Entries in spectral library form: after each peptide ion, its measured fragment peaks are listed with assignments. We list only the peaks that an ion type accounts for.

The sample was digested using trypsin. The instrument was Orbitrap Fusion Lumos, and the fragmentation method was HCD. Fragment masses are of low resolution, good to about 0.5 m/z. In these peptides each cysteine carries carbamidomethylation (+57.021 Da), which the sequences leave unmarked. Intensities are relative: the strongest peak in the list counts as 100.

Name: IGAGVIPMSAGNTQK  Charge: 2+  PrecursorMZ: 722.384
171.11 4 b2
225.18 2 b3-NH3
242.19 2 b3
257.14 10 y2-H2O
271.18 3 a4
299.20 8 b4
353.23 5 y7++
370.24 24 a5
376.24 4 y3
380.29 2 b5-H2O
398.27 27 b5
399.30 4 b5 13C
467.34 8 y9++
483.33 10 a6
490.31 3 y4
493.40 2 b6-H2O
511.38 3 b6
547.33 7 y5
548.28 2 y5 13C
618.38 5 y6
687.36 2 y7-H2O
705.39 11 y7
706.40 3 y7 13C
836.47 4 y8
837.44 2 y8 13C
915.48 5 y9-H2O
916.43 11 y9-NH3
917.49 2 y9-NH3 13C
933.50 100 y9
934.51 38 y9 13C
1028.54 2 y10-H2O
1029.57 2 y10-NH3
1046.60 22 y10
1047.53 9 y10 13C
1145.68 2 y11
1202.66 3 y12
1203.63 2 y12 13C
Conf.: almost certain, 99%

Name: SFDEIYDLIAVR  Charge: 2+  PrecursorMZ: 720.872
175.15 10 y1
207.08 31 a2
235.10 13 b2
328.23 6 y3-NH3
332.14 6 b3-H2O
345.35 11 y3
350.05 23 b3
458.26 12 y4
461.21 6 b4-H2O
479.24 23 b4
564.22 9 a5
571.41 25 y5
572.36 7 y5 13C
686.44 21 y6
849.51 100 y7
850.51 29 y7 13C
962.58 29 y8
963.52 13 y8 13C
1091.64 24 y9
1092.68 10 y9 13C
1206.64 35 y10
1207.72 14 y10 13C
Conf.: almost certain, 99%